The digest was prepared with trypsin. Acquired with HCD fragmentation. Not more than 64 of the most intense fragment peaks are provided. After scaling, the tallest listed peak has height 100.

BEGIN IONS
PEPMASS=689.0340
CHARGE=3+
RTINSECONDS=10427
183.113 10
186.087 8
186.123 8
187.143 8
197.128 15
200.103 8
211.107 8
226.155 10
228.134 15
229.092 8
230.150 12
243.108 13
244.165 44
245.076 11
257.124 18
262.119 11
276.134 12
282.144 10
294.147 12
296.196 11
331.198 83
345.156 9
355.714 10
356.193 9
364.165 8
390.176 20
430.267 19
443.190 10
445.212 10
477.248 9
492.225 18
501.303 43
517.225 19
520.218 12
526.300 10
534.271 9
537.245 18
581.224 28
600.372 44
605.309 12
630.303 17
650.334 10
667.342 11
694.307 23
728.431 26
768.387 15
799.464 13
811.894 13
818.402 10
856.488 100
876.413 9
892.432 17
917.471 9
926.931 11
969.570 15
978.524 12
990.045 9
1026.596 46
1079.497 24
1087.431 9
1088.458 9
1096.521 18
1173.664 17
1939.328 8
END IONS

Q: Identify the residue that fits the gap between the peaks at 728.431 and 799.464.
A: The spacing comes out at 71.033. That corresponds to alanine (A), residue mass 71.037.

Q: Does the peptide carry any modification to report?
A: None.

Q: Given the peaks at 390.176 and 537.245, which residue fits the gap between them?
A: Taking the difference yields 147.069, in agreement with phenylalanine (F), residue mass 147.068.

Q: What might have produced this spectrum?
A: AGFNFLNQFGLGAQVAVSPK
Posterior probability: 99%
Competing matches: none

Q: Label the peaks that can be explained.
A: y9 at 856.49, y3 at 331.20, y11 at 1026.60, y6 at 600.37, y2 at 244.17, y5 at 501.30, y7 at 728.43, b10-NH3 at 1079.50, b4 at 390.18, y4 at 430.27, b5 at 537.25, b10 at 1096.52, int. GAQ at 257.12, y12 at 1173.66, b8 at 892.43, int. LN at 228.13, y10 at 969.57, y8 at 799.46, int. NQ at 243.11, b5-NH3 at 520.22, b3 at 276.13, int. FN at 262.12, y2-H2O at 226.16, y7-H2O^2 at 355.71, b6 at 650.33, int. LNQ at 356.19, int. AQ at 200.10
Another precursor seems to contribute: ITTM[Oxidation]LNQVVDEILGDDM[Oxidation]K (3+), giving y2 at 294.15, y5 at 581.22, y6 at 694.31, b7 at 818.40, b8 at 917.47